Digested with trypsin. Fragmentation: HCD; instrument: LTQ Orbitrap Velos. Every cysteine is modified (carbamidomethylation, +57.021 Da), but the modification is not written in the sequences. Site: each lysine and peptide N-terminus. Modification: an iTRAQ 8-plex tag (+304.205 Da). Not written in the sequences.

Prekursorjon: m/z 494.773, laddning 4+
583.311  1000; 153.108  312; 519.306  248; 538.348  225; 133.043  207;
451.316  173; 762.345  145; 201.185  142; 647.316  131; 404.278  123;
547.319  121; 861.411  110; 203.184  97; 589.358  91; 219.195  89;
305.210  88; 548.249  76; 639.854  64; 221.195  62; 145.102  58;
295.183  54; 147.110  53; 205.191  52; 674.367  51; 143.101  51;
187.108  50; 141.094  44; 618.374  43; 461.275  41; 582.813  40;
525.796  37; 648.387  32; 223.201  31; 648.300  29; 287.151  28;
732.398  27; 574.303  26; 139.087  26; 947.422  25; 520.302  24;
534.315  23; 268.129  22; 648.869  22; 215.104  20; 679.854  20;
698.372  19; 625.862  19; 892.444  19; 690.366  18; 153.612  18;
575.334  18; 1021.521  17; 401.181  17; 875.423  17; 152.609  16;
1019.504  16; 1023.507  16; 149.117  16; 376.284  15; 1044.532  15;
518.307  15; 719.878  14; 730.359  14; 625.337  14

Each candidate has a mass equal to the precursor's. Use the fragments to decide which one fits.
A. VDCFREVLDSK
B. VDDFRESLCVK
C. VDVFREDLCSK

Answer: C
Ion types: b and y; matched: 5 for A, 4 for B and 11 for C.

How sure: secure, 99%
Ions assigned:
133.04 imm. C(cam)
187.11 internal DV-CO
215.10 internal DV
305.21 intact tag
376.28 a1
401.18 internal RED
404.28 b1
451.32 y1
461.28 b5++
519.31 b2
520.30 b2 isotope
525.80 b6++
538.35 y2
548.25 internal FRED
574.30 b7-H2O++
583.31 b7++
618.37 b3
639.85 b8++
679.85 y8++
698.37 y3